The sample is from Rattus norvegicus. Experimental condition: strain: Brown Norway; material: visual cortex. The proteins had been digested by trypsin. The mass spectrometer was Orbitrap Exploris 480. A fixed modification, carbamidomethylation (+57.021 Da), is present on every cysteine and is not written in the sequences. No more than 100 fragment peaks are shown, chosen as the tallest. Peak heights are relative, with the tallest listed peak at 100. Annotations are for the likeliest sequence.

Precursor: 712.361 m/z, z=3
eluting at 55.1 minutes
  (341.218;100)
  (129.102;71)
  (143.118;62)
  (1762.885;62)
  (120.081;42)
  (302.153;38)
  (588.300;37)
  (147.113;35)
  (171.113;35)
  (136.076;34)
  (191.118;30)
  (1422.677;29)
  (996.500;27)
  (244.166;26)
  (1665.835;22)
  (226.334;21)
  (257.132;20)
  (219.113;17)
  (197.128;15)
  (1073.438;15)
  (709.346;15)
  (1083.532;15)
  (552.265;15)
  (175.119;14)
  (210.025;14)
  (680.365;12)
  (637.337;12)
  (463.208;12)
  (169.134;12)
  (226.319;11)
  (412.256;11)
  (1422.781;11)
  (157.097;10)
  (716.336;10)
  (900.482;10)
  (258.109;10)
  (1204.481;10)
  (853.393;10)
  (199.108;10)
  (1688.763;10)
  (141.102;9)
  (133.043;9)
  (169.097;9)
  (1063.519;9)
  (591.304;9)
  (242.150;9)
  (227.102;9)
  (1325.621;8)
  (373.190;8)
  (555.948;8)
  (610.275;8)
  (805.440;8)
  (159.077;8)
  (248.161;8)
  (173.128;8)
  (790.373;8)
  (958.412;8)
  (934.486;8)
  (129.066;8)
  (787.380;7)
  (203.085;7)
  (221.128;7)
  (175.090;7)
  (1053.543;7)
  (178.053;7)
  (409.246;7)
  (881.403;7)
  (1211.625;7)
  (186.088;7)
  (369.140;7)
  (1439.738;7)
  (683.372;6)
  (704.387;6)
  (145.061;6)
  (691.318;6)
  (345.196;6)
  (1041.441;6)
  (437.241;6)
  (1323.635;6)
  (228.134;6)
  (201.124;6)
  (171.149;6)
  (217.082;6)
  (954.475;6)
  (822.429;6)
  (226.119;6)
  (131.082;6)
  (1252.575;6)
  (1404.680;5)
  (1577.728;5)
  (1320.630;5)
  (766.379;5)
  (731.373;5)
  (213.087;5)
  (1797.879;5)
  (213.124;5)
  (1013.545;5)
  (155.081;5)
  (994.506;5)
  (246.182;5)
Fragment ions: [(147.113, "y1 +K"), (244.166, "y2 +P"), (341.218, "y3 +P"), (412.256, "y4 +A"), (683.372, "y7 +GDV"), (996.500, "y10 +PSE"), (1083.532, "y11 +S"), (1211.625, "y12 +K"), (1439.738, "y14 +ID"), (1665.835, "y16 +PE"), (1762.885, "y17 +P"), (171.113, "b2 +GI"), (302.153, "b3 +M"), (373.190, "b4 +A"), (129.102, "y1-H2O"), (143.118, "a2"), (345.196, "a4"), (437.241, "internal PPEI"), (552.265, "internal PPEID"), (680.365, "internal PPEIDK")]
Putative IDs:
* GIMAPPEIDKSPSEGDVAPPK 99%
Mods: none
Chemical formula: C93H151N23O32S
Monoisotopic mass: 2134.0616 Da
Residues the ladder does not order: G1-I2, P6-E7, I8-D9, P12-E14, G15-V17
Further peaks fit a co-eluting peptide: QAHLCVLASNCDEPMYVK, 3+, precursor 712.33. Ions: y2 246.182, y3 409.246, b5 610.275, y5 637.337, b6 709.346, y6 766.379, b7 822.429, y7 881.403, y8 1041.441